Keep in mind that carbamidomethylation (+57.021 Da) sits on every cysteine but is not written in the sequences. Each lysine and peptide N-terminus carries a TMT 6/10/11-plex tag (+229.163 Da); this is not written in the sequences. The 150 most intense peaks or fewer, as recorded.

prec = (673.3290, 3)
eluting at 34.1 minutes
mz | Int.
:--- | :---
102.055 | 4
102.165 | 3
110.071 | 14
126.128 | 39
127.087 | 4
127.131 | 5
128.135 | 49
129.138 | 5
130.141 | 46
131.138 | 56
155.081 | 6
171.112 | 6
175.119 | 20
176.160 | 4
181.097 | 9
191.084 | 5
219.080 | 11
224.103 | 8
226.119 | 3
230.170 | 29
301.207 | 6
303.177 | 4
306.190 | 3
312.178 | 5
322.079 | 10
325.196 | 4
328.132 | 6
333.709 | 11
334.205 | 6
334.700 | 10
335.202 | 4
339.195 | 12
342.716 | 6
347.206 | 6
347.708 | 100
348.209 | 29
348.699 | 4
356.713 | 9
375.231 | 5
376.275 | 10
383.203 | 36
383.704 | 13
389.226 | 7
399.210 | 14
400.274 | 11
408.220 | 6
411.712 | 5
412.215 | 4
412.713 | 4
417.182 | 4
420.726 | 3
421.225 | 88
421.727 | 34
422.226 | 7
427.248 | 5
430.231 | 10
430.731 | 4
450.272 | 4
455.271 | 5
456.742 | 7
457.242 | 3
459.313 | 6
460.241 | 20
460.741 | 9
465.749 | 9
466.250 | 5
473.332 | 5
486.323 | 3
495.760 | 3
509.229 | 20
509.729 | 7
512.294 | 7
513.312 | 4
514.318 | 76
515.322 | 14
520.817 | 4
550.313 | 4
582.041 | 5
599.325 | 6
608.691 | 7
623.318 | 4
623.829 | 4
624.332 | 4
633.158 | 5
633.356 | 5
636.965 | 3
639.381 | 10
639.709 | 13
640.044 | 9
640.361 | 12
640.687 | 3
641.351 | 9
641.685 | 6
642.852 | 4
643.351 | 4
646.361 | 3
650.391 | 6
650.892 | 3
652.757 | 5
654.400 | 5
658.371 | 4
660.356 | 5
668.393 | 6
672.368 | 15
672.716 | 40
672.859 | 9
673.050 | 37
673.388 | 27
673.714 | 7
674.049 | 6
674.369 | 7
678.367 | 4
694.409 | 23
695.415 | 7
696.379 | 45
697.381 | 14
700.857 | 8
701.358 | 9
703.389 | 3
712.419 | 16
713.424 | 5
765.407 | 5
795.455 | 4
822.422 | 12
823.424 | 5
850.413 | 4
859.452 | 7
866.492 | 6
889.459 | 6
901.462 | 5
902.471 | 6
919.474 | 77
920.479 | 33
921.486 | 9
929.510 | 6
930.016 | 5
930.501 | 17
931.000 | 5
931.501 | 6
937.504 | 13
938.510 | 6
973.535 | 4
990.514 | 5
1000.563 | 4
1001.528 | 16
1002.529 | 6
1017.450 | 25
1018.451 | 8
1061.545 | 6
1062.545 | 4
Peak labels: 175.119 y1 | 312.178 y2 | 399.210 y3 | 512.294 y4 | 599.325 y5 | 696.379 y6 | 1017.450 y9 | 509.229 y9 2+ | 301.207 b1 | 400.274 b2 | 514.318 b3 | 712.419 b5 | 859.452 b6 | 1001.528 b8 | 678.367 y6-H2O | 765.407 y7-H3PO4 | 383.203 y7-H3PO4 2+ | 822.422 y8-H3PO4 | 411.712 y8-H3PO4 2+ | 919.474 y9-H3PO4 | 460.241 y9-H3PO4 2+ | 990.514 y10-H3PO4 | 495.760 y10-H3PO4 2+ | 1061.545 y11-H3PO4 | 694.409 b5-H2O | 795.455 b6-CH4SO | 866.492 b7-CH4SO | 486.323 a3 | 973.535 a8 | 127.087 internal-PG-CO | 155.081 internal-PG | 191.084 internal-M(+15.99)A-CO | 219.080 internal-M(+15.99)A | 226.119 internal-APG | 322.079 internal-PGS(+79.97) | 417.182 internal-PTM(+15.99)A | 110.071 imm(H) | 230.170 cleaved tag | 126.128 reporter ion | 127.131 reporter ion | 128.135 reporter ion | 129.138 reporter ion | 130.141 reporter ion | 131.138 reporter ion | 383.704 y7-H3PO4 2+ 13C | 412.215 y8-H3PO4 2+ 13C | 460.741 y9-H3PO4 2+ 13C | 509.729 y9 2+ 13C | 515.322 b3 13C | 695.415 b5-H2O 13C | 697.381 y6 13C | 713.424 b5 13C | 823.424 y8-H3PO4 13C | 920.479 y9-H3PO4 13C | 921.486 y9-H3PO4 13C2 | 1002.529 b8 13C | 1018.451 y9 13C | 1062.545 y11-H3PO4 13C
Proposed peptide: AVNPTM(+15.99)AAPGS(+79.97)PSLSHR - 99%
PTMs: oxidation on M6 and phosphorylation on S11; Formula: C79[13C]4H138N24[15N]O29PS; Theoretical neutral mass: 2016.9655 Da; Intensity explained: 51%; Bonds covered: 12 of 16; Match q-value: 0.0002; Protein's organism: Mus musculus; Neutral mass: 2016.965 Da

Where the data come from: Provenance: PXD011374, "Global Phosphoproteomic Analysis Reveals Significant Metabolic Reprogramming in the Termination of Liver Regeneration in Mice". The sample was sourced from Mus musculus. The protease used was trypsin. Tandem mass spectra were obtained on Q Exactive Plus by means of HCD fragmentation.